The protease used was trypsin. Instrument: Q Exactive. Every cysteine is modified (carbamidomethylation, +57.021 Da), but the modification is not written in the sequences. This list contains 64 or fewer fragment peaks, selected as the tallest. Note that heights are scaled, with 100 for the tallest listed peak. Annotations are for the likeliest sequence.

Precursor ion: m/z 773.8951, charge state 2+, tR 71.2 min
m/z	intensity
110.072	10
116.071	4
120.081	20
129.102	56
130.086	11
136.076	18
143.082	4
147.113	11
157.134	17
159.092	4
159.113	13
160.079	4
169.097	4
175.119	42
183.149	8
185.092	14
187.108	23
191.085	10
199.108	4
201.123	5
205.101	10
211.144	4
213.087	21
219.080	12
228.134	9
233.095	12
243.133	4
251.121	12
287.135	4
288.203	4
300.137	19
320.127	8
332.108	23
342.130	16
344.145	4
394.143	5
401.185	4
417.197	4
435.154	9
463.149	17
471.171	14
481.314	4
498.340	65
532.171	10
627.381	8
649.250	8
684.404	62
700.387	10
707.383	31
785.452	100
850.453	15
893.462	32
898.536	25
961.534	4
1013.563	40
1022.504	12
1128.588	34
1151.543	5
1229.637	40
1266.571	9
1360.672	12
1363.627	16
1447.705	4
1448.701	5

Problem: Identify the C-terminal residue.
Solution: Arginine, i.e. R.

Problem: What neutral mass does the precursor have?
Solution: 1545.776 Da, i.e. (m/z − 1.00728) × 2.

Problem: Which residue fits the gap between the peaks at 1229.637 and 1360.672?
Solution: Between the peaks lies a gap of 131.035, matching methionine (M), for which the residue mass is 131.040.

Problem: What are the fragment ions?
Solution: y1 +R 175.119; y2 +I 288.203; y4 +PL 498.340; y5 +E 627.381; y6 +G 684.404; y7 +T 785.452; y8 +I 898.536; y9 +D 1013.563; y10 +D 1128.588; y11 +T 1229.637; y12 +M 1360.672; y13 +S 1447.705; b2 +VS 187.108; b6 649.250; y4-17 481.314; b2-18 169.097; b3-18 300.137; b4-18 401.185; a2 159.113; int. PL-28 183.149; int. SM-28 191.085; int. MT-28 205.101; int. PL 211.144; int. SM 219.080; int. MT 233.095; int. SMT 320.127; int. TDD 332.108; int. DDI 344.145; int. SMTD 435.154; int. MTDD 463.149; y13 isotope 1448.701

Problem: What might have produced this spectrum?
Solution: VSMTDDITGEPLIR (99%)

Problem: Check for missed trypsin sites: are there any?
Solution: No missed cleavages.

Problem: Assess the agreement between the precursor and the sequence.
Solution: The m/z calculates to 773.8927, so the error is +3.1 ppm.

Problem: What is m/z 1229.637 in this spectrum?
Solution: m/z 1229.637 corresponds to y11, i.e. the last 11 residues (TDDITGEPLIR), charge 1+.